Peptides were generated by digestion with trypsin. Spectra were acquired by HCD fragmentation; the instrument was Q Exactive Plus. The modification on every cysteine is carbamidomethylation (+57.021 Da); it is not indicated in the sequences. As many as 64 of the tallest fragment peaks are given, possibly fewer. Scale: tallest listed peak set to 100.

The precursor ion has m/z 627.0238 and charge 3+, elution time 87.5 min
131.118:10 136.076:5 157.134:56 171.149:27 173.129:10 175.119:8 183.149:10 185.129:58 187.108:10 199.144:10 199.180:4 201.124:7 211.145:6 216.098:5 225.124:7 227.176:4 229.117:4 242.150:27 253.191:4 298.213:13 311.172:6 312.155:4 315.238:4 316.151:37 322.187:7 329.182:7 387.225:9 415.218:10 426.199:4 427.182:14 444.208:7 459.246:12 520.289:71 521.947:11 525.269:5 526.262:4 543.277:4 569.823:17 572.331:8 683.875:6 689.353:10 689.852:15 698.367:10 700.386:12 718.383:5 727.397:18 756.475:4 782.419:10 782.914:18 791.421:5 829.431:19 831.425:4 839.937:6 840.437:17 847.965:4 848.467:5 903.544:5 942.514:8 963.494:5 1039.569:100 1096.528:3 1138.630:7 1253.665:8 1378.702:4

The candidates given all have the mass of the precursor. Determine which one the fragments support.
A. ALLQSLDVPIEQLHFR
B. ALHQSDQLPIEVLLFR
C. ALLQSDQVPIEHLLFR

A, namely ALLQSLDVPIEQLHFR. Matched b and y ions stand at 19 for A, 4 for B and 8 for C.

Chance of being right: 0.90
Annotation: 175.119: y1 +R, 322.187: y2 +F, 459.246: y3 +H, 572.331: y4 +L, 700.386: y5 +Q, 829.431: y6 +E, 415.218: y6++, 942.514: y7 +I, 1039.569: y8 +P, 520.289: y8++, 1138.630: y9 +V, 569.823: y9++, 1253.665: y10 +D, 683.875: y11++ +L, 727.397: y12++ +S, 791.421: y13++ +Q, 847.965: y14++ +L, 185.129: b2 +AL, 298.213: b3 +L, 718.383: y12-H2O++, 782.419: y13-H2O++, 782.914: y13-NH3++, 157.134: a2, 173.129: SL-CO internal, 183.149: PI-CO internal, 199.180: LL-CO internal, 201.124: SL internal, 211.145: PI internal, 216.098: QS internal, 227.176: LL internal, 229.117: LD internal, 242.150: LQ internal, 311.172: LQS-H2O internal, 312.155: DVP internal, 316.151: SLD internal, 329.182: LQS internal, 444.208: QSLD internal, 848.467: y14++ iso1